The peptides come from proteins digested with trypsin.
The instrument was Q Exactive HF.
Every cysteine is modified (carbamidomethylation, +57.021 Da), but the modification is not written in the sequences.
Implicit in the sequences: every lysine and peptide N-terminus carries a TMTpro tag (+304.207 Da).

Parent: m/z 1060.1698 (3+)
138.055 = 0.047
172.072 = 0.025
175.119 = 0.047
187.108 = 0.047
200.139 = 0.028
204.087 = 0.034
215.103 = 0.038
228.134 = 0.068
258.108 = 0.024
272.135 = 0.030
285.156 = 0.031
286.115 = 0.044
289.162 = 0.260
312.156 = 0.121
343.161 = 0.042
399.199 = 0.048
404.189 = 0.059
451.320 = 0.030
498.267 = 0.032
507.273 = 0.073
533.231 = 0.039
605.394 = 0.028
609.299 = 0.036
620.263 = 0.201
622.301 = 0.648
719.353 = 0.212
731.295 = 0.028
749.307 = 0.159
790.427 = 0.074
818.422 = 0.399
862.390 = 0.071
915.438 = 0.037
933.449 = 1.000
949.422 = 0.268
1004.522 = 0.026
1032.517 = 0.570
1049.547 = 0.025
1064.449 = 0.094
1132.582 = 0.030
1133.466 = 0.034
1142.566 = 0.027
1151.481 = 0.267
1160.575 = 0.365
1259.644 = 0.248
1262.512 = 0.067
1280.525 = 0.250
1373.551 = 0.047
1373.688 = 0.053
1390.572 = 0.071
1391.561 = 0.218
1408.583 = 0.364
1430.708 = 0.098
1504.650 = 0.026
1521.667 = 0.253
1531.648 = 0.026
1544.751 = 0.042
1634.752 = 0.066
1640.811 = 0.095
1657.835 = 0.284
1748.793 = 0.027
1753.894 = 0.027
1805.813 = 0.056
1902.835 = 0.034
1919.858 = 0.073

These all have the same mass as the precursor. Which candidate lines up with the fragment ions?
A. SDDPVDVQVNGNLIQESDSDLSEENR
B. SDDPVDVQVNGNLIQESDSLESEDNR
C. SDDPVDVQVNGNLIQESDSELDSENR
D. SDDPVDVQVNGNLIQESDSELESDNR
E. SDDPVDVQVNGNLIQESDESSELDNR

B, i.e. SDDPVDVQVNGNLIQESDSLESEDNR. b and y ions matched: 25 for A, 29 for B, 26 for C, 27 for D and 25 for E.

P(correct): 99%
Fragment matches:
mz,ion
172.07,internal NG
175.12,y1
187.11,internal VD-CO
200.14,internal VQ-CO
215.10,internal VD
228.13,internal VQ
258.11,internal QE
272.14,y2-NH3
285.16,internal GNL
286.12,internal NGN
289.16,y2
312.16,internal DPV
343.16,internal DVQ
399.20,internal QVNG
404.19,y3
507.27,b2
533.23,y4
620.26,y5
622.30,b3
719.35,b4
731.30,y6-H2O
749.31,y6
790.43,a5
818.42,b5
862.39,y7
915.44,b6-H2O
933.45,b6
949.42,y8
1004.52,a7
1032.52,b7
1064.45,y9
1132.58,a8
1133.47,y10-H2O
1142.57,b8-H2O
1151.48,y10
1160.58,b8
1259.64,b9
1262.51,y11-H2O
1280.53,y11
1373.69,b10
1390.57,y12-H2O
1391.56,y12-NH3
1408.58,y12
1430.71,b11
1504.65,y13-NH3
1521.67,y13
1544.75,b12
1634.75,y14
1640.81,b13-NH3
1657.84,b13
1748.79,y15
1753.89,b14-NH3
1805.81,y16
1902.84,y17-NH3
1919.86,y17